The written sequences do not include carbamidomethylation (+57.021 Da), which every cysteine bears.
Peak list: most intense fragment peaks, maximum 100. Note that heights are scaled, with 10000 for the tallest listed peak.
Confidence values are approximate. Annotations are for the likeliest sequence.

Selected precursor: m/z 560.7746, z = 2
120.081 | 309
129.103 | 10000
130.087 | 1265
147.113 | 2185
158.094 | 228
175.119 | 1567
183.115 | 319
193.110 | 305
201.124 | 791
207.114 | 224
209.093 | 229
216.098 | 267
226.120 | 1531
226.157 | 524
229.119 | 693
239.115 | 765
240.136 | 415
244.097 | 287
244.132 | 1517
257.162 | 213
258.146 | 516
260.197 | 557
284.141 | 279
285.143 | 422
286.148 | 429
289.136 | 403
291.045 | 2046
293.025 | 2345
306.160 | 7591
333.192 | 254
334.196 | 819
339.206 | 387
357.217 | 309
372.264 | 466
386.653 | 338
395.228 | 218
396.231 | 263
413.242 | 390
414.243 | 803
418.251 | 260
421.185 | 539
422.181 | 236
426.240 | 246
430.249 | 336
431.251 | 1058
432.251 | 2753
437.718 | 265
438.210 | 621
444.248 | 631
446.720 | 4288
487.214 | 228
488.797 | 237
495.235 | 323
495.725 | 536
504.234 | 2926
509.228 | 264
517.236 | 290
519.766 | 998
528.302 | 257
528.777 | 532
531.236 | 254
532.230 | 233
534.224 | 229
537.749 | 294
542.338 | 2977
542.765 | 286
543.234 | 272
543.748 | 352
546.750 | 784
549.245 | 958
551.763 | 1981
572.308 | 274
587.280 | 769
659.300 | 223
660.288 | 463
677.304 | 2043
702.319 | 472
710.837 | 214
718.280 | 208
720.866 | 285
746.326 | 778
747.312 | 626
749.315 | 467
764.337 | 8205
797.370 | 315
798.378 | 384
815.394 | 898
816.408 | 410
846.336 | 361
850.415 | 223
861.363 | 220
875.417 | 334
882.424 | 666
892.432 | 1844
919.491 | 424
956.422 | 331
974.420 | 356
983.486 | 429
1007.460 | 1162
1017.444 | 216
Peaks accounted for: 175.12 y1 | 306.16 y2 | 421.19 y3 | 549.25 y4 | 677.30 y5 | 764.34 y6 | 892.43 y7 | 446.72 y7(2+) | 1007.46 y8 | 504.23 y8(2+) | 229.12 b2 | 357.22 b3 | 444.25 b4 | 572.31 b5 | 815.39 b7 | 158.09 y1-17 | 289.14 y2-17 | 531.24 y4-18 | 659.30 y5-18 | 746.33 y6-18 | 747.31 y6-17 | 437.72 y7-18(2+) | 438.21 y7-17(2+) | 495.73 y8-17(2+) | 339.21 b3-18 | 426.24 b4-18 | 201.12 a2 | 216.10 int. SQ | 244.13 int. DK
Peptide: LDKSQQDMR
Probability: 99%
PTMs: none
Molecular formula: C44H77N15O17S
Calculated mass: 1119.5343 Da
Share of listed intensity explained: 44%
Bonds covered: 8 of 8
Measured neutral mass: 1119.535 Da

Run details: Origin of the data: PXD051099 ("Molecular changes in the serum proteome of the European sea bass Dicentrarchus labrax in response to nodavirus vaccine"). Species of origin: Dicentrarchus labrax. Sample details: material: blood serum. Proteolysis: trypsin. The spectra were recorded on Orbitrap Exploris 480.